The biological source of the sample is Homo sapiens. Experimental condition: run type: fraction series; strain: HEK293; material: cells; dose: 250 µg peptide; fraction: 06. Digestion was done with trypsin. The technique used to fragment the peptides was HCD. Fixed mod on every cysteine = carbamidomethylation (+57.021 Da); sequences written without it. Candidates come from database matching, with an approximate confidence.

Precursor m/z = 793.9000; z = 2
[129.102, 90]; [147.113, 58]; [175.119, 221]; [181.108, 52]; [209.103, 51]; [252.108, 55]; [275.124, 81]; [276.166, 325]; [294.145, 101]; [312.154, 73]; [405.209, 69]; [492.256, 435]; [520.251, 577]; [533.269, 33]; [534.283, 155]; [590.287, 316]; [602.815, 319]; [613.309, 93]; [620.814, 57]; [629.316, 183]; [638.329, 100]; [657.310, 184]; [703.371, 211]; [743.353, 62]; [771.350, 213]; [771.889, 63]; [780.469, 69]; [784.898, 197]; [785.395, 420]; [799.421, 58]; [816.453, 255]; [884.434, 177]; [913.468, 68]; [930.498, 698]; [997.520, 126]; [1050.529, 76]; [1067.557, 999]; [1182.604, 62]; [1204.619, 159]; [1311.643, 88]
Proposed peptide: (-17.03)-QTVAHHNLLGQETR
P(correct): 0.99
PTMs: cyclisation to pyroglutamate on the N-terminus | Precursor error: -6.7 ppm | Share of listed intensity explained: 94% | Species: Homo sapiens | Neutral mass: 1585.785 Da | Residues whose order the peaks leave open: Q1-V3
Explained peaks:
[129.102, 90] ?; [147.113, 58] ?; [175.119, 221] y1; [181.108, 52] internal AH-CO; [209.103, 51] internal AH; [252.108, 55] internal HN; [275.124, 81] internal HH; [276.166, 325] y2; [294.145, 101] b3-H2O; [312.154, 73] b3; [405.209, 69] y3; [492.256, 435] a5; [520.251, 577] b5; [533.269, 33] y4; [534.283, 155] y9++; [590.287, 316] y5; [602.815, 319] y10++; [613.309, 93] ?; [620.814, 57] ?; [629.316, 183] a6; [638.329, 100] y11++; [657.310, 184] b6; [703.371, 211] y6; [743.353, 62] a7; [771.350, 213] b7; [771.889, 63] ?; [780.469, 69] ?; [784.898, 197] p-H2O++; [785.395, 420] p-NH3++; [799.421, 58] y7-NH3; [816.453, 255] y7; [884.434, 177] b8; [913.468, 68] y8-NH3; [930.498, 698] y8; [997.520, 126] b9; [1050.529, 76] y9-NH3; [1067.557, 999] y9; [1182.604, 62] b11; [1204.619, 159] y10; [1311.643, 88] b12